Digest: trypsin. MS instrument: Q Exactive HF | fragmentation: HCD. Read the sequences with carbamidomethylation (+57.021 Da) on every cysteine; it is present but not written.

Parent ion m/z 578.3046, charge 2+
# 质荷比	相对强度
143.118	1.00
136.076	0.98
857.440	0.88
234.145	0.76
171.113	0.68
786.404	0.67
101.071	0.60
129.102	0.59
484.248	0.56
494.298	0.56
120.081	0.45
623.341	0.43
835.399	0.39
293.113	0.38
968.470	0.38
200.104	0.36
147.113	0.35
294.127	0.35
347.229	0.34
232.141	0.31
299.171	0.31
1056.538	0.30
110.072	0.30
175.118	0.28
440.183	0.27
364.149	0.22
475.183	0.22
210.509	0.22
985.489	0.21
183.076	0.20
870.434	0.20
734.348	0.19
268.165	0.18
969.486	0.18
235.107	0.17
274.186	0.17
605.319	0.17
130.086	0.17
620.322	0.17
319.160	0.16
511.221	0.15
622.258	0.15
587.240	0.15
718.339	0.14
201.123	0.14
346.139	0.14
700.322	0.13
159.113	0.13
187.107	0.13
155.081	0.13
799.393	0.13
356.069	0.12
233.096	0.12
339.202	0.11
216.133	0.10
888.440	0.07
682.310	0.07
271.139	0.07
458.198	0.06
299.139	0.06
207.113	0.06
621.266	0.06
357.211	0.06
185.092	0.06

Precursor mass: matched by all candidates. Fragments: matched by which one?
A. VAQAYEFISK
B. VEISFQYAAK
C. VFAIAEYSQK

Candidate A, VAQAYEFISK. Matching the b and y ions to the spectrum gives 10 for A, 2 for B and 2 for C.

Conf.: 0.99
Fragment ions: y1 +K (147.11) | y2 +S (234.15) | y3 +I (347.23) | y4 +F (494.30) | y5 +E (623.34) | y6 +Y (786.40) | y7 +A (857.44) | y9 +AQ (1056.54) | b2 +VA (171.11) | b3 +Q (299.17) | y1-H2O (129.10) | y1-NH3 (130.09) | y2-H2O (216.13) | y8-NH3 (968.47) | y8-H2O^2 (484.25) | a2 (143.12) | int AQ (200.10) | int IS (201.12) | int AY-CO (207.11) | int AY (235.11) | int AQA (271.14) | int YE (293.11) | int AYE-H2O (346.14) | int AYE (364.15) | int YEF (440.18) | int AYEF (511.22) | imm Q (101.07) | imm F (120.08) | imm Y (136.08)